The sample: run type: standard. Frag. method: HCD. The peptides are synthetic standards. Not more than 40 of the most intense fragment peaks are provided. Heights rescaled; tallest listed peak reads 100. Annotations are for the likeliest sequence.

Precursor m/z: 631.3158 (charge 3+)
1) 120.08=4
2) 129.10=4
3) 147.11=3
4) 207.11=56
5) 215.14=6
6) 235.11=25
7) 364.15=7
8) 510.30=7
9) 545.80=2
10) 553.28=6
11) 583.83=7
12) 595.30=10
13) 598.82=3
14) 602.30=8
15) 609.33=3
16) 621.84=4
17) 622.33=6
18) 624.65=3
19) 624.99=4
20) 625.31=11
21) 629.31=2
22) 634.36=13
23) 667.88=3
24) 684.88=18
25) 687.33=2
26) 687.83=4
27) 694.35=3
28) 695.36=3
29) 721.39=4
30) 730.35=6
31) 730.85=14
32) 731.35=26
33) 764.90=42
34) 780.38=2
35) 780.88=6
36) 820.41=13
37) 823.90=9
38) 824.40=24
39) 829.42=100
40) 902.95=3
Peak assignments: y1 at 147.11; y6 at 721.39; y9++ at 510.30; y10++ at 583.83; y11++ at 634.36; y12++ at 684.88; y13++ at 764.90; y14++ at 829.42; y14+++ at 553.28; y15++ at 902.95; y15+++ at 602.30; b2 at 235.11; b3 at 364.15; y1-H2O at 129.10; y14-H2O++ at 820.41; a2 at 207.11; precursor-H2O+++ at 625.31; immonium F at 120.08
Best match: SFEC[+57.0215]TTFGKLC[+57.0215]LLSTK
Confidence: firm
Mods: carbamidomethylation on C4 and carbamidomethylation on C11 | Calculated mass: 1890.9220 Da | Error: +1.9 ppm | Matched intensity: 70% | Bonds covered: 9 of 15 | Measured neutral mass: 1890.926 Da | Order taken from the database: G8-L10, C11-T15